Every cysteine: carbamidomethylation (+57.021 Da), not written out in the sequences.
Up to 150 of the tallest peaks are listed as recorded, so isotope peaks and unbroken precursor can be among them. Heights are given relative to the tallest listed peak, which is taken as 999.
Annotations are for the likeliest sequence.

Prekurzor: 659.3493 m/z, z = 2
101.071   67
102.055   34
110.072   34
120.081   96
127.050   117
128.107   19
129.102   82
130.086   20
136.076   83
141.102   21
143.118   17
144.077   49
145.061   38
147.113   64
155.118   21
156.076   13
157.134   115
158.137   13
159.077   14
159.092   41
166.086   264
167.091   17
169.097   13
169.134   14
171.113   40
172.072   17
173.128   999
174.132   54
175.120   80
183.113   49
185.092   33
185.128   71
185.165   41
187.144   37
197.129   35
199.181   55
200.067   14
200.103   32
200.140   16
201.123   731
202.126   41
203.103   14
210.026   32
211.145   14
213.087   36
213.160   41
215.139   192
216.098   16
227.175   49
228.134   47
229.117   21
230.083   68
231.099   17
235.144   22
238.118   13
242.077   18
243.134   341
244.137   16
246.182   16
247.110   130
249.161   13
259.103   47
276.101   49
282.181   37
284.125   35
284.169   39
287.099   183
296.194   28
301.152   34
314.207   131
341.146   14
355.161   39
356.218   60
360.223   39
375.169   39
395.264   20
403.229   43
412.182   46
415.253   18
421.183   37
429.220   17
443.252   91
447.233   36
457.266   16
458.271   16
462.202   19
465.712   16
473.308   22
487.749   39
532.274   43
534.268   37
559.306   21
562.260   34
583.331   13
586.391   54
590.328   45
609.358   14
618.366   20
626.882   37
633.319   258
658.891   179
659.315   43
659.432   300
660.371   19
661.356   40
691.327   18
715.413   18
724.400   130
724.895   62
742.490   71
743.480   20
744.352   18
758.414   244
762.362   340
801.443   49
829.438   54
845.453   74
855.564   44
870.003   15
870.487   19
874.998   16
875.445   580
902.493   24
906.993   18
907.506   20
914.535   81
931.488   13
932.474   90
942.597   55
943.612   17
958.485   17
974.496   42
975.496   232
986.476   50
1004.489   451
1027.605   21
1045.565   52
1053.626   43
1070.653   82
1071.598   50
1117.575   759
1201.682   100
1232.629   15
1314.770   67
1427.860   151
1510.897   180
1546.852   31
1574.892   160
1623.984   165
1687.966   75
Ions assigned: 102.06 -> imm(E) | 173.13 -> a2 | 174.13 -> a2 isotope | 175.12 -> y1 | 183.11 -> b2-18 | 185.17 -> int VL-28 | 201.12 -> b2 | 202.13 -> b2 isotope | 203.10 -> int ET-28 | 213.09 -> int ET-18 | 213.16 -> int VL | 215.14 -> int LE-28 | 229.12 -> int LS(fo) | 231.10 -> int ET | 243.13 -> int LE | 244.14 -> int LE isotope | 296.19 -> b3-18 | 314.21 -> b3 | 356.22 -> int LEL | 403.23 -> y3 | 415.25 -> a4 | 429.22 -> y7-18^2 | 443.25 -> b4 | 532.27 -> y4 | 633.32 -> y5 | 744.35 -> y6-18 | 762.36 -> y6 | 875.45 -> y7 | 986.48 -> y8-18 | 1004.49 -> y8 | 1117.58 -> y9
Likeliest peptide: TVLELETELS(fo)R, probability 0.90
Modifications: formylation on S10; Elemental formula: C56H96N14O22; Error: +1.3 ppm; Explained intensity: 47%; Precursor neutral mass: 1316.684 Da

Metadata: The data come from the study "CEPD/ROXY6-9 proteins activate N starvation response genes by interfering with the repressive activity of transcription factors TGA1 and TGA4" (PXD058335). The sample was prepared from Arabidopsis thaliana. Conditions of this sample: strain: Col-0; material: root; treatment: biotin 150 µM, 1 h; extract: streptavidin pull-down of biotinylated proteins. The peptides result from digestion with trypsin. Spectra from Q Exactive HF. Fragment m/z values are singly charged equivalents where a charge could be assigned, and as recorded otherwise.